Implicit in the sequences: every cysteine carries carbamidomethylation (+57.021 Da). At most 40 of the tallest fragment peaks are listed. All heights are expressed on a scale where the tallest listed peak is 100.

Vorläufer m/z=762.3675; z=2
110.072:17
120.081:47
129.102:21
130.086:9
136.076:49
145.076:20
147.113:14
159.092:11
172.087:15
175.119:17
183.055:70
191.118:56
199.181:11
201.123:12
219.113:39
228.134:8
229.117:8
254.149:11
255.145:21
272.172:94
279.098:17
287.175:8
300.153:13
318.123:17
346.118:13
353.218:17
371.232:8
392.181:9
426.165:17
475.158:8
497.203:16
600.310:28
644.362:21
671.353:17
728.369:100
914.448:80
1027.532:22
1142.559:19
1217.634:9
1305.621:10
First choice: AFYDLWGAGAAEPR [99%]
Mods: none; Molecular formula: C71H98N18O20; Monoisotopic mass: 1522.7205 Da; Error: -0.0 ppm; Explained intensity: 69%; Backbone bonds with an ion: 9 of 13; Taxon: Spodoptera frugiperda; Measured neutral mass: 1522.720 Da; Order taken from the database: A1-F2, G9-E12
Peak annotations:
- y8, 728.369
- y2, 272.172
- y9, 914.448
- a2, 191.118
- immonium Y, 136.076
- immonium F, 120.081
- b2, 219.113
- y6, 600.310
- y10, 1027.532
- y2-NH3, 255.145
- y11, 1142.559
- y7, 671.353
- y1, 175.119
- int FYD, 426.165
- int YD, 279.098
- b4, 497.203
- int DL-CO, 201.123
- immonium W, 159.092
- y12, 1305.621
- int YDL, 392.181
- int DL, 229.117

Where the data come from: Species listed for the study: Spodoptera frugiperda and Trichoplusia ni. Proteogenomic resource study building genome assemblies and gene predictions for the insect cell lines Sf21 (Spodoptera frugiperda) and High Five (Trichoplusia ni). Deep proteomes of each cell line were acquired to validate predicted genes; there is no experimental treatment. Experimental condition: strain: Sf21; material: cells; extract: tryptic peptides, high pH reversed-phase prefractionated; method: MaxQuant Andromeda peak list, HCD FTMS. The protease used was trypsin. Multiply charged fragments may be listed at their singly charged m/z, since the data were charge-deconvoluted.